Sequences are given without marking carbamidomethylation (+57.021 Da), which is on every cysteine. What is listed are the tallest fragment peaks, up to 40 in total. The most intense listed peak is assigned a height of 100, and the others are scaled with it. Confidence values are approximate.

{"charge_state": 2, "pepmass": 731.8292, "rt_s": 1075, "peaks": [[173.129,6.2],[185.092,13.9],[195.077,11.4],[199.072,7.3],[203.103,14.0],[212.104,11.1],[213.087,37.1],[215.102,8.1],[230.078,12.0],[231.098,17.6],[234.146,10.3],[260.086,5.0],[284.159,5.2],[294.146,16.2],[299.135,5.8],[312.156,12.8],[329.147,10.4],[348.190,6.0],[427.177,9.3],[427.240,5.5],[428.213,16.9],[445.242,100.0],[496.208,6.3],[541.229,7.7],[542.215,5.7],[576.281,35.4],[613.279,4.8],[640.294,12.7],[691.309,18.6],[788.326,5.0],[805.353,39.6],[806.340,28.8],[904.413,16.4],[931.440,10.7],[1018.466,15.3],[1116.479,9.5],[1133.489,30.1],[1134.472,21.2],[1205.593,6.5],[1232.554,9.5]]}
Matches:
1. ETVDNVNDMPNSK - confident
Modifications: none; Elemental formula: C58H95N17O25S; Precursor error: +2.2 ppm; Cleavages seen: 10 of 12
Identified fragments: y4 445.242, y7 805.353, b2-H2O 213.087, y5 576.281, y10 1133.489, y6 691.309, b2 231.098, y4-NH3 428.213, y8 904.413, y9 1018.466, a2 203.103, b3-H2O 312.156, b6-H2O 640.294, internal DN 230.078, internal PN 212.104, internal VDN 329.147, y2 234.146, y11 1232.554, internal VD 215.102, b5-H2O 541.229, y3 348.190, internal PNS 299.135, b5-NH3 542.215, y7-NH3 788.326

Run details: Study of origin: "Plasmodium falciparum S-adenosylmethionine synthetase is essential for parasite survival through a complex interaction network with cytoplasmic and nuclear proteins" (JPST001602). Experimental condition: organism: Plasmodium falciparum; strain: NF54; extract: streptavidin pull-down of biotinylated proteins; method: nanoLC-MS/MS Orbitrap Exploris 480 DDA positive mode. The peptides result from digestion with trypsin. How were the ions fragmented? By HCD.